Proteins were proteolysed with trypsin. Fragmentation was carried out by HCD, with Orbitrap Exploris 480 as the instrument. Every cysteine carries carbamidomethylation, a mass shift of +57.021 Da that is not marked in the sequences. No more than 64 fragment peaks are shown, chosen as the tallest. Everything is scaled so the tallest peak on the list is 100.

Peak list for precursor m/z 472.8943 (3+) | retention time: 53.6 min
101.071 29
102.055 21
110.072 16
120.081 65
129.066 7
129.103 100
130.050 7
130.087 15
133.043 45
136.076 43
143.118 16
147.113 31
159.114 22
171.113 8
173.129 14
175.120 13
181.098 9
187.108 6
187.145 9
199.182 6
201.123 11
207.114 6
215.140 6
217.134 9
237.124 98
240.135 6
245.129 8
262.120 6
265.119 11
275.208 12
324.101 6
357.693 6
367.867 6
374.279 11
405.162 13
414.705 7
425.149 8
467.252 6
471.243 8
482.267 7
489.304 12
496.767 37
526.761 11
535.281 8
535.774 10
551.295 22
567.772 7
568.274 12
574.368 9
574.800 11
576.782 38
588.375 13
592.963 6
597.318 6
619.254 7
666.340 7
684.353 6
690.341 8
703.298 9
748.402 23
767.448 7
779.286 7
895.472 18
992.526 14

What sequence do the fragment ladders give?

The precursor ion at m/z 472.8943 carries charge 3+, so its neutral mass is 1415.661 Da.

The y ions, taken from the C-terminus, build up from water plus a proton (19.018):
y1 147.113: +128.095 = K
y2 275.208: +128.095 = K
y3 374.279: +99.071 = V
y4 489.304: +115.025 = D
y5 588.375: +99.071 = V
y6 748.402: +160.027 = C(+57.02)
y7 895.472: +147.070 = F
y8 992.526: +97.054 = P
Going from the last y ion to the whole peptide (MH+): 424.14 = residues not identified by this step

For the b series, read from the N-terminus and start from a proton (1.007):
b2 265.119: +264.112 = possibly T + Y
b3 425.149: +160.030 = C(+57.02)

Putting the steps together: {264.112}CPFCVDVKK. This is not a full sequence.

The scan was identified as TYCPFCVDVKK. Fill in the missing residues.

264.112: TY, 264.111 by calculation
Its calculated mass is 1415.658 Da, and the precursor gives 1415.661.

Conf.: almost certain
Labelled peaks: 129.103 (y1-H2O), 237.124 (a2), 120.081 (immonium F), 133.043 (immonium C(cam)), 136.076 (immonium Y), 576.782 (y9++), 496.767 (y8++), 147.113 (y1), 748.402 (y6), 895.472 (y7), 130.087 (y1-NH3), 992.526 (y8), 588.375 (y5), 405.162 (CPF internal), 489.304 (y4), 568.274 (y9-NH3++), 275.208 (y2), 265.119 (b2), 374.279 (y3), 217.134 (PF-CO internal), 425.149 (b3), 245.129 (PF internal), 619.254 (PFCVD internal), 567.772 (y9-H2O++), 324.101 (YC internal)